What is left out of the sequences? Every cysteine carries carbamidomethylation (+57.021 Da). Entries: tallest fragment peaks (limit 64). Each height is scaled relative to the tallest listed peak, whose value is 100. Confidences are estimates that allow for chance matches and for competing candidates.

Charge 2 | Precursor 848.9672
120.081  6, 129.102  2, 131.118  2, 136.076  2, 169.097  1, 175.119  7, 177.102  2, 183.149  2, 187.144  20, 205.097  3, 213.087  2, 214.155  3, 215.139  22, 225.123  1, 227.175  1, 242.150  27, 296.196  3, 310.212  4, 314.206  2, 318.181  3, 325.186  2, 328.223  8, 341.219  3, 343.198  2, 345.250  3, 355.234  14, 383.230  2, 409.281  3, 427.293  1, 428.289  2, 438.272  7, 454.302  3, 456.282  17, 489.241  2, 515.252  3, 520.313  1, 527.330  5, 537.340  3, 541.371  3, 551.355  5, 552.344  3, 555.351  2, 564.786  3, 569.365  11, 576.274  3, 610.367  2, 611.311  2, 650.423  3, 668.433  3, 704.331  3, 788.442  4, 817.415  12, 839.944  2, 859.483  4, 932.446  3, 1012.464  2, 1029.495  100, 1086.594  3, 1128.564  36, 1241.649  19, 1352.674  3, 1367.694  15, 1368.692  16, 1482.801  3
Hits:
#1 TILQIVPDLQSGGAER, 0.99
Mods: none
Monoisotopic mass: 1695.9155 Da
Precursor neutral mass: 1695.920 Da
Identified fragments:
m/z 175.119: y1
m/z 187.144: a2
m/z 213.087: int. PD
m/z 214.155: int. LQ-28
m/z 215.139: b2
m/z 227.175: int. IL
m/z 242.150: int. LQ
m/z 310.212: b3-18
m/z 328.223: b3
m/z 341.219: int. QIV
m/z 355.234: int. ILQ
m/z 428.289: a4
m/z 438.272: b4-18
m/z 454.302: int. LQIV
m/z 456.282: b4
m/z 489.241: y5
m/z 515.252: y10(2+)
m/z 541.371: a5
m/z 551.355: b5-18
m/z 552.344: b5-17
m/z 564.786: y11(2+)
m/z 569.365: b5
m/z 576.274: y6
m/z 650.423: b6-18
m/z 668.433: b6
m/z 704.331: y7
m/z 817.415: y8
m/z 932.446: y9
m/z 1012.464: y10-17
m/z 1029.495: y10
m/z 1128.564: y11
m/z 1241.649: y12
m/z 1352.674: y13-17
m/z 1482.801: y14

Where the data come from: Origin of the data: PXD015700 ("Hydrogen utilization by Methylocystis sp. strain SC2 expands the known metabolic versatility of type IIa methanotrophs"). Sampled organism(s): Methylocystis hydrogenophila. Experimental condition: strain: SC2; material: cells. Peptides were generated by digestion with trypsin. Instrument used: Q Exactive.